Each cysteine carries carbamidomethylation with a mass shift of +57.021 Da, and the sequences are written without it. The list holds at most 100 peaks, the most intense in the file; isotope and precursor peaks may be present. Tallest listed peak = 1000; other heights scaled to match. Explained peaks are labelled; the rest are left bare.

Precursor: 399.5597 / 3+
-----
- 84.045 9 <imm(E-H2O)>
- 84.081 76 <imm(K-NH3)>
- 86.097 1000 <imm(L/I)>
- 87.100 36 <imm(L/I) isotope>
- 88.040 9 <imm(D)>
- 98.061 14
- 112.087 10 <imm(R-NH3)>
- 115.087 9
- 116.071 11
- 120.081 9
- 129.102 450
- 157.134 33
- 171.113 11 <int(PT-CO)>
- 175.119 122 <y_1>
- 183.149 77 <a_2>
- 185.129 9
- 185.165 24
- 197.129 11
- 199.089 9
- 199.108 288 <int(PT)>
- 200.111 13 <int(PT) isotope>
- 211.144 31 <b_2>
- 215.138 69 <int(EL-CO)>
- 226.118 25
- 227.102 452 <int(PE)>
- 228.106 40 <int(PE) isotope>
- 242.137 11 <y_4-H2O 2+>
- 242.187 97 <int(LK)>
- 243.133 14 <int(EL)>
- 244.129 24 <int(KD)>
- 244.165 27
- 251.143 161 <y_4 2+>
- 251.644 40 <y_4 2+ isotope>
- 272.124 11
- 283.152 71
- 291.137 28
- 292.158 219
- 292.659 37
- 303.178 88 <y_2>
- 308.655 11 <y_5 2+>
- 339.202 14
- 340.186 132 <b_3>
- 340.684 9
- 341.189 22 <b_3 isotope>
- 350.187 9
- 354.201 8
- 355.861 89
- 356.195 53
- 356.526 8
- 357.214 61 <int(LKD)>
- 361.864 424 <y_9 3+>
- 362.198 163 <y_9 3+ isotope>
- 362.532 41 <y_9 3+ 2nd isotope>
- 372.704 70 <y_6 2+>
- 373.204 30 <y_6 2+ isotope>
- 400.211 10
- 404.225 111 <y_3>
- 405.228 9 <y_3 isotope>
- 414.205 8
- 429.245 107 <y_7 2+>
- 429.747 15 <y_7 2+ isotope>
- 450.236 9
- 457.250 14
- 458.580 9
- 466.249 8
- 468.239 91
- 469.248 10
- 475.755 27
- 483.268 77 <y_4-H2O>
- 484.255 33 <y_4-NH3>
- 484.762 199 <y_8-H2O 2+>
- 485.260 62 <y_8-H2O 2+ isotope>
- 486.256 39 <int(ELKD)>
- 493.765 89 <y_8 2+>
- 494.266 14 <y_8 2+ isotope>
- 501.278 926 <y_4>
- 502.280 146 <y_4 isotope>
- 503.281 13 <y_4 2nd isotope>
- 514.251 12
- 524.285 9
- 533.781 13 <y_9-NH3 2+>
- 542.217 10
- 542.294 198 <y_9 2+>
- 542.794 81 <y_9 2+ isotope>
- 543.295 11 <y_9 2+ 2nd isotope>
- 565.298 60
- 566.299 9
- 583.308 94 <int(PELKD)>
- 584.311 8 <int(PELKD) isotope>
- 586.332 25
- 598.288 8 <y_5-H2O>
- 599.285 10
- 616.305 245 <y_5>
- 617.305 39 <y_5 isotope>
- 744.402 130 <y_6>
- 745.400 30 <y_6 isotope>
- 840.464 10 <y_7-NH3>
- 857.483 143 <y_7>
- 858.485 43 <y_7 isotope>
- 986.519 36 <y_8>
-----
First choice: LPELKDPTQR
Match confidence: 99%
Modified residues: none | Formula: C52H89N15O17 | Theoretical neutral mass: 1195.6561 Da | Share of listed intensity explained: 81% | Bond coverage: 9 of 9 | Neutral mass: 1195.657 Da | Order taken from the database: none

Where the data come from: Material from Myxococcus xanthus DK 1622 was analysed. Conditions of this sample: strain: DK1622 derivative. The digestion used trypsin. The peptides were measured on Q Exactive.